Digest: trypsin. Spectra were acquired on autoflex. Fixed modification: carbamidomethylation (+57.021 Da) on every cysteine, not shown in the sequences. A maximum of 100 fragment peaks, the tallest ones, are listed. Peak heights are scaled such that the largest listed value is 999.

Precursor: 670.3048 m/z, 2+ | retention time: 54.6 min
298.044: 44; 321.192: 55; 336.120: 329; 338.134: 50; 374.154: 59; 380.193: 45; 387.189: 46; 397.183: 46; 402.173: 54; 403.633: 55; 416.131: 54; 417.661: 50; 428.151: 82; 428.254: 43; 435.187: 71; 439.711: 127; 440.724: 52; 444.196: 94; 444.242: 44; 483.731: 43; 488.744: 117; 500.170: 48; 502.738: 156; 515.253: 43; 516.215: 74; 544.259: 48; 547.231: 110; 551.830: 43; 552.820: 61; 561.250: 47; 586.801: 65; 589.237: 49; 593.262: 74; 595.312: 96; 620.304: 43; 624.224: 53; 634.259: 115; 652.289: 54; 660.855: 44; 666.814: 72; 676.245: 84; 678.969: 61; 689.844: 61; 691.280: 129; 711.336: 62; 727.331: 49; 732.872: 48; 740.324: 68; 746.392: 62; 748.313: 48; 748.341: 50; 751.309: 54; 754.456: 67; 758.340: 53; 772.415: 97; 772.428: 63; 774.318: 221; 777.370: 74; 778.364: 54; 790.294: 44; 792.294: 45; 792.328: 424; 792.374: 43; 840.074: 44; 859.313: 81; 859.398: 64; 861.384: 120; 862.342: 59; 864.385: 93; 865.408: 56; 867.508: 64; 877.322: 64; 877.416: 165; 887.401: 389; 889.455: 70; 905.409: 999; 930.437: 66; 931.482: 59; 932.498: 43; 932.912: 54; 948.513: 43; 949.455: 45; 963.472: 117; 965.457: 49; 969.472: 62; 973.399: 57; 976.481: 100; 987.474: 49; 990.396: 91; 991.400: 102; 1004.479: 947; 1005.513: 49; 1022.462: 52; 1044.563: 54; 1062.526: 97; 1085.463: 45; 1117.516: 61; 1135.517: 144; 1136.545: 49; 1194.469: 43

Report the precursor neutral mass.
M = (m/z − 1.00728) × 2 = 1338.595 Da.

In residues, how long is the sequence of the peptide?
Its length is 12 residues.

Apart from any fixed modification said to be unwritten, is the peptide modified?
No modification to report.

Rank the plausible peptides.
FFDHSGTLVMDA
Probability: 0.99
Alternative assignments: none close

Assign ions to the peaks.
336.120 y3
435.187 y4
930.437 y9
547.231 b4
634.259 b5
691.280 b6
792.328 b7
905.409 b8
1004.479 b9
502.738 b9²⁺
1135.517 b10
774.318 b7-H2O
887.401 b8-H2O
1117.516 b10-H2O
877.416 a8
976.481 a9

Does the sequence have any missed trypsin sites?
It has none.